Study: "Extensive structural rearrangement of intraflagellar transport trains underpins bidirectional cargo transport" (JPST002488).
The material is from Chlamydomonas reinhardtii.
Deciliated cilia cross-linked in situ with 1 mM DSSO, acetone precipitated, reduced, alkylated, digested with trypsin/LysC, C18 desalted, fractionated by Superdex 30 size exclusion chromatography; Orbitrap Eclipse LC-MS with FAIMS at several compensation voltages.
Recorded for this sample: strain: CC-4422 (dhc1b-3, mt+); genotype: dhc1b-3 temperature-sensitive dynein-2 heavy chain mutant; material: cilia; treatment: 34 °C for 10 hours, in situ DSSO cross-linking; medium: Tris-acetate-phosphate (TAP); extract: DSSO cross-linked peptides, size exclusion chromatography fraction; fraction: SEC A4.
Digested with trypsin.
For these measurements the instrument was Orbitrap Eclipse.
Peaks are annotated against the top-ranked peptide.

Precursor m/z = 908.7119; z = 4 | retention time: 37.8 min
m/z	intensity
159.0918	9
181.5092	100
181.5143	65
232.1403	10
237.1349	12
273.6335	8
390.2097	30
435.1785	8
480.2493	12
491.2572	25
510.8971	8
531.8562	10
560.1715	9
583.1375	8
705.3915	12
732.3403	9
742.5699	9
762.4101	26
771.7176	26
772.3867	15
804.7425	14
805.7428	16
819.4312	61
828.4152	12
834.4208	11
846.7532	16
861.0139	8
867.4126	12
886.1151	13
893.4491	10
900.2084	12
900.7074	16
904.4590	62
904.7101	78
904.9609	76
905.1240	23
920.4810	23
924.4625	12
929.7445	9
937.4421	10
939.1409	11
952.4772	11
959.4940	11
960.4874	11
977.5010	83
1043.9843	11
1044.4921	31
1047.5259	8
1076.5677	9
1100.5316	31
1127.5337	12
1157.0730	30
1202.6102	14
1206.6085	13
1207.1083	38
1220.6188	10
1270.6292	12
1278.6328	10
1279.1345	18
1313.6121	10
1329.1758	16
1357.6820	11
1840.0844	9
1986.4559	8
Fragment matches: 232.1403: y2, 390.2097: y4, 491.2572: y5, 705.3915: y7, 762.4101: y8, 819.4312: y9, 920.4810: y10, 977.5010: y11, 1076.5677: y12, 1220.6188: y14, 237.1349: b2, 1127.5337: b10, 1313.6121: b11, 1043.9843: b19 2+, 1100.5316: b20 2+, 1157.0730: b21 2+, 771.7176: b21 3+, 1206.6085: b22 2+, 804.7425: b22 3+, 1278.6328: b24 2+, 959.4940: y11-H2O, 480.2493: y11-H2O 2+, 1202.6102: y14-H2O, 904.4590: p-NH3 4+, 159.0918: imm. W, 904.7101: p-NH3 4+ isotope, 904.9609: p-NH3 4+ 2nd isotope, 1279.1345: b24 2+ isotope
Possible sequences:
1. VHYETTGPEIWSATDGKVDILVSGVGTGGTITGTGR, 90%
Modifications: none
Explained intensity: 55%
Bonds covered: 16 of 35
Measured neutral mass: 3630.818 Da
Order not shown by the fragments: V1-H2, Y3-I10, S12-D19, S23-G24, T30-I31, G33-T34, G35-R36